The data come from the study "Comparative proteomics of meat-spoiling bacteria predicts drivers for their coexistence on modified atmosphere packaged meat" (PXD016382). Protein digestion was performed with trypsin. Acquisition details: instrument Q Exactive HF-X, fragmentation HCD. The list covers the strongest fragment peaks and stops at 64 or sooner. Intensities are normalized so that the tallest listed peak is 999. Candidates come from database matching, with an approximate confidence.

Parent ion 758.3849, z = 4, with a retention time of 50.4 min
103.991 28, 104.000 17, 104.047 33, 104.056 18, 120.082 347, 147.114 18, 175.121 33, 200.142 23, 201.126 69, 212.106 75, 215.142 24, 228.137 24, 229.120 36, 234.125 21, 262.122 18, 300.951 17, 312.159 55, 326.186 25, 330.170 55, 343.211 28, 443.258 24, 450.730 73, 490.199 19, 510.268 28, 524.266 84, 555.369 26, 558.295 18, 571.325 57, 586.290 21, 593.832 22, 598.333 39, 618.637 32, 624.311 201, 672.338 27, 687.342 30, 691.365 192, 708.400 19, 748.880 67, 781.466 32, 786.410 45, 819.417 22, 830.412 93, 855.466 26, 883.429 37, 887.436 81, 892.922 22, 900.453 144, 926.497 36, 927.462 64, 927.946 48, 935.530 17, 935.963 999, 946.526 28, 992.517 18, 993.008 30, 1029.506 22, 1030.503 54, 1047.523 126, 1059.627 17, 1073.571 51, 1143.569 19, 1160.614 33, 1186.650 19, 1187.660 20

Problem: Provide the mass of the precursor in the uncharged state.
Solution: Computed: 3029.510 Da. Method: (m/z − 1.00728) × 4.

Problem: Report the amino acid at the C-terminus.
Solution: The residue is arginine (R).

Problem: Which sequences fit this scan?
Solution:
#1 DLNKDTVNFIPNYDGEEREPEVLPAR (confidence 99%)

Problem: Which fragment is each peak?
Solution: {"935.963": "y16(2+)", "120.082": "imm F", "624.311": "y16(3+)", "691.365": "y12(2+)", "900.453": "b8", "1047.523": "b9", "830.412": "y14(2+)", "524.266": "b9(2+)", "887.436": "y15(2+)", "212.106": "PN internal", "450.730": "b8(2+)", "201.126": "a2", "748.880": "y13(2+)", "1030.503": "b9-17", "786.410": "b7", "598.333": "y10(2+)", "883.429": "b8-17", "229.120": "b2", "175.121": "y1", "1160.614": "b10", "781.466": "y7", "687.342": "b6", "343.211": "y3", "555.369": "y5", "326.186": "y3-17", "228.137": "LN internal", "200.142": "LN-28 internal", "1029.506": "b9-18", "586.290": "b5", "234.125": "NF-28 internal", "490.199": "PNYD internal", "262.122": "NF internal", "558.295": "a5"}

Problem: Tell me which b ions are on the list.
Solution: b2, b5, b6, b7, b8, b9 and b10.

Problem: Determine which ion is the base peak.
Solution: m/z 935.963: y16(2+), the last 16 residues (PNYDGEEREPEVLPAR), charge 2+.

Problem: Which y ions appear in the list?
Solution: y1, y3, y5, y7, y10, y12, y13, y14, y15 and y16.

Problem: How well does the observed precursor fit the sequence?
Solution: Taking 758.3755 as the calculated m/z, the error equals +12.3 ppm.